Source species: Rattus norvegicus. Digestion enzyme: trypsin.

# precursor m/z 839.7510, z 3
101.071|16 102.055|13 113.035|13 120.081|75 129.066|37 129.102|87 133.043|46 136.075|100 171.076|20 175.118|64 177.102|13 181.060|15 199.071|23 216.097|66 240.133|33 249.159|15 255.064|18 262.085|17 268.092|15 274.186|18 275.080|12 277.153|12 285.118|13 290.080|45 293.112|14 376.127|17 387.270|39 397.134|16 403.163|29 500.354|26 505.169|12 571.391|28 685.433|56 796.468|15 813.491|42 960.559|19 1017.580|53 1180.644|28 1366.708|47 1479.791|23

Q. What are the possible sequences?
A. TNC(cam)ELYEKLGEYGFQNAILVR
Confidence in the match: very strong
Other contenders: none in contention

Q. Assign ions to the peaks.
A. y1 = 175.118, y2 = 274.186, y3 = 387.270, y4 = 500.354, y5 = 571.391, y6 = 685.433, y7 = 813.491, y8 = 960.559, y9 = 1017.580, y10 = 1180.644, y12 = 1366.708, y13 = 1479.791, b2 = 216.097, b3 = 376.127, b4 = 505.169, y7-NH3 = 796.468, b2-NH3 = 199.071, int(LY-CO) = 249.159, int(C(cam)E-CO) = 262.085, int(NC(cam)) = 275.080, int(LY) = 277.153, int(C(cam)E) = 290.080, int(YE) = 293.112, int(C(cam)EL) = 403.163, Imm-Q = 101.071, Imm-E = 102.055, Imm-F = 120.081, Imm-C(cam) = 133.043, Imm-Y = 136.075

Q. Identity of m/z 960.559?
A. m/z 960.559 represents y8, namely the last 8 residues (FQNAILVR), charge 1+.